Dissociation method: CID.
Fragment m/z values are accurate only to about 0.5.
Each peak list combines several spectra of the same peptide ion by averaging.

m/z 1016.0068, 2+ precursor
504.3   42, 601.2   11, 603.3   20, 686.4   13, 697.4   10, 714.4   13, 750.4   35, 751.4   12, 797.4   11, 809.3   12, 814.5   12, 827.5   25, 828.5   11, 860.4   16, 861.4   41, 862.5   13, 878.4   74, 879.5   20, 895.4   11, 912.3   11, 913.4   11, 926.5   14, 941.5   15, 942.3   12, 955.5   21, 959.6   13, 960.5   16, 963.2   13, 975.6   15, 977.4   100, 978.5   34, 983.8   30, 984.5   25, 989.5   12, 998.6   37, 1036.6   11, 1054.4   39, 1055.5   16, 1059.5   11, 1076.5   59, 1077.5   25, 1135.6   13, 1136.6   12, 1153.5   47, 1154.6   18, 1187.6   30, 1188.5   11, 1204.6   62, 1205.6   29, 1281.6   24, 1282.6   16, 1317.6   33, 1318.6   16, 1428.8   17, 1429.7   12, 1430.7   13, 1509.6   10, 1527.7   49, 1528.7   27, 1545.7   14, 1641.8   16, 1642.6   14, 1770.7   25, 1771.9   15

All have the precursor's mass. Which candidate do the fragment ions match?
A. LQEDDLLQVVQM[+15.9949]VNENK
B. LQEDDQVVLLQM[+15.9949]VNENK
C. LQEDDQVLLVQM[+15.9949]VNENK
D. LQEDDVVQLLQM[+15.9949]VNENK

A, i.e. LQEDDLLQVVQM[+15.9949]VNENK. The counts of b and y ions that match are 23 for A, 16 for B, 19 for C and 15 for D.

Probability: 99%
Annotated peaks: y8 at 977.4 | y7 at 878.4 | y10 at 1204.6 | y9 at 1076.5 | b13 at 1527.7 | b10 at 1153.5 | y4 at 504.3 | b9 at 1054.4 | y6 at 750.4 | y8 isotope at 978.5 | y11 at 1317.6 | y10 isotope at 1205.6 | b7 at 827.5 | b15 at 1770.7 | y9 isotope at 1077.5 | b11 at 1281.6 | b8 at 955.5 | y7 isotope at 879.5 | y5 at 603.3 | b10 isotope at 1154.6 | b12 at 1428.8 | b11 isotope at 1282.6 | b14 at 1641.8 | b9 isotope at 1055.5 | y7-18 at 860.4 | y11 isotope at 1318.6 | y13 at 1545.7 | y12 at 1430.7 | b10-18 at 1135.6 | b6 at 714.4 | y16^2+ at 959.6 | b12 isotope at 1429.7 | b10-18 isotope at 1136.6 | b7-18 at 809.3 | y6 isotope at 751.4 | y9-17 at 1059.5 | y15^2+ at 895.4 | b7 isotope at 828.5 | b5 at 601.2 | b6-17 at 697.4